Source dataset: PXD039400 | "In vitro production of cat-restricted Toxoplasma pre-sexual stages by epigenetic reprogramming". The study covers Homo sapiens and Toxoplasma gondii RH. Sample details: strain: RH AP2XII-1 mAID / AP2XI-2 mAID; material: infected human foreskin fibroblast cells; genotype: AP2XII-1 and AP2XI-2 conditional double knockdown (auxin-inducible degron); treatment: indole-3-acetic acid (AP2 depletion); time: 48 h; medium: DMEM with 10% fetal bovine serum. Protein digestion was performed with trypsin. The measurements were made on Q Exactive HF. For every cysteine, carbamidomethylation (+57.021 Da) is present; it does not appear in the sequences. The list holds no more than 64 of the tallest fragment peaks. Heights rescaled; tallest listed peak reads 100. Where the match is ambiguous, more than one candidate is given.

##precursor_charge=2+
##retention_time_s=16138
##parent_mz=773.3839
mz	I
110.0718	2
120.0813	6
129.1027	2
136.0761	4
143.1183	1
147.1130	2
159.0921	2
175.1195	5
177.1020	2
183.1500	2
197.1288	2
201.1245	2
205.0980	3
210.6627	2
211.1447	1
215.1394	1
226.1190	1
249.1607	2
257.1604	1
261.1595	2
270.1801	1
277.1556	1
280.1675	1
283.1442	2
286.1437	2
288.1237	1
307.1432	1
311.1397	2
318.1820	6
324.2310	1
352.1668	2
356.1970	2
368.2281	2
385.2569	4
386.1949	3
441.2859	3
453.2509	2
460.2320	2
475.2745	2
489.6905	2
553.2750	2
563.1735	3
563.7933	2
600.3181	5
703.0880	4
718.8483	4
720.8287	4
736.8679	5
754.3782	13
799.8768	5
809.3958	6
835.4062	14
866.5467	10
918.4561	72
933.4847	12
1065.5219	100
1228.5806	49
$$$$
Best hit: GFLYFFPCEPLR
Conf.: very high, 99%
Modifications: only the fixed ones | Molecular formula: C76H104N16O17S | Error: +3.0 ppm | Explained intensity: 67% | Neutral mass: 1544.753 Da | Order taken from the database: G1-F2, P7-E9, P10-L11
Fragment ions: 1065.52 = y8, 918.46 = y7, 1228.58 = y9, 120.08 = imm F, 318.18 = b3, 175.12 = y1, 385.26 = y3, 136.08 = imm Y, 386.19 = y6++, 205.10 = b2, 368.23 = y3-NH3, 311.14 = internal YF, 177.10 = a2, 183.15 = internal PL-CO, 261.16 = internal FL, 249.16 = internal LY-CO, 283.14 = internal YF-CO, 211.14 = internal PL, 277.16 = internal LY